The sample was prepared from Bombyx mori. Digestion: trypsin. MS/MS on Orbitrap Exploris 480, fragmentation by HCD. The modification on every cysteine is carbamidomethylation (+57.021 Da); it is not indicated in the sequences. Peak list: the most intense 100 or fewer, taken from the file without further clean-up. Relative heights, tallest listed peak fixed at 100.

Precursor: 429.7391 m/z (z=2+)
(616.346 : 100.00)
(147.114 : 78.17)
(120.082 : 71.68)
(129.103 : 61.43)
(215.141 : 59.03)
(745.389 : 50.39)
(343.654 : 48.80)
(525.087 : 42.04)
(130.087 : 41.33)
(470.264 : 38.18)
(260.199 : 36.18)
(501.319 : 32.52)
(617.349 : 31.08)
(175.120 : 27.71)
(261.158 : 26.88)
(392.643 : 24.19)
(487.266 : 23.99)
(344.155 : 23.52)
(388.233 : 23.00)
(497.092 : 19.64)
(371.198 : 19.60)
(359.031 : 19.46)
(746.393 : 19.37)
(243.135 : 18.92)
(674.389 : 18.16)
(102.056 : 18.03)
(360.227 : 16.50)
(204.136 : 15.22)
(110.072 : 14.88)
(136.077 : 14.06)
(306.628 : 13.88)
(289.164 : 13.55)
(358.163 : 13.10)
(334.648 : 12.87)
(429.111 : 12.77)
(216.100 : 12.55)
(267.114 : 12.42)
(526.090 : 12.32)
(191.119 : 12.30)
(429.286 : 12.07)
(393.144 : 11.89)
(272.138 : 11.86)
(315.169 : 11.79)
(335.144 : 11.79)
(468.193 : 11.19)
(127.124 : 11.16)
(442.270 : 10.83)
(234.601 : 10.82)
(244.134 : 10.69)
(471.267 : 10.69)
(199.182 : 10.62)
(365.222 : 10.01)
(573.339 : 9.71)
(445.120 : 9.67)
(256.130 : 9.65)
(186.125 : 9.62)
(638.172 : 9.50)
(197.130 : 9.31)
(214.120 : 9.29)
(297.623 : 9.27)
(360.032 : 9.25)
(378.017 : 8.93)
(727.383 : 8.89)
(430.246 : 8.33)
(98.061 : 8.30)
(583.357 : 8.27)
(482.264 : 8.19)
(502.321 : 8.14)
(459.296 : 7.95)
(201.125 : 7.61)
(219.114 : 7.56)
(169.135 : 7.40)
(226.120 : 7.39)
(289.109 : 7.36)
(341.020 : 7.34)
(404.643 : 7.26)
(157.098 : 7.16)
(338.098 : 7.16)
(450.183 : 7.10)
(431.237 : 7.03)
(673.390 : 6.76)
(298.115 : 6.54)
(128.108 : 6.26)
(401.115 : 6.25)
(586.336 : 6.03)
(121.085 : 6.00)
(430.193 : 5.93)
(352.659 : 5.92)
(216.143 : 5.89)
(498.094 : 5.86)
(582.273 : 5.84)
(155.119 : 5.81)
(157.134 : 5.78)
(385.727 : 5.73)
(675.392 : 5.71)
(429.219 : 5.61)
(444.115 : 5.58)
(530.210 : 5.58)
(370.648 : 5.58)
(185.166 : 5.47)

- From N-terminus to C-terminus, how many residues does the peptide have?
  7 residues in total.

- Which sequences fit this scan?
  LEDIVNR
Confidence: high
Lower-ranked matches: none found

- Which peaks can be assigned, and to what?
  E immonium = 102.056, y1 = 175.120, a2 = 215.141, a2 M+1 = 216.143, b2 = 243.135, y2-NH3 = 272.138, y2 = 289.164, b3 = 358.163, y3 = 388.233, y4 = 501.319, y4 M+1 = 502.321, y5 = 616.346, y5 M+1 = 617.349, y6-H2O = 727.383, y6 = 745.389, y6 M+1 = 746.393

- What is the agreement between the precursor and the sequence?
  We calculate m/z 429.7376, so the error is +3.5 ppm.

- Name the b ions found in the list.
  b2 and b3.

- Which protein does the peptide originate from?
  26S proteasome non-ATPase regulatory subunit 1 (A0A8R2AM35), residues 129 to 135.

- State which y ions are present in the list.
  y1, y2, y3, y4, y5 and y6.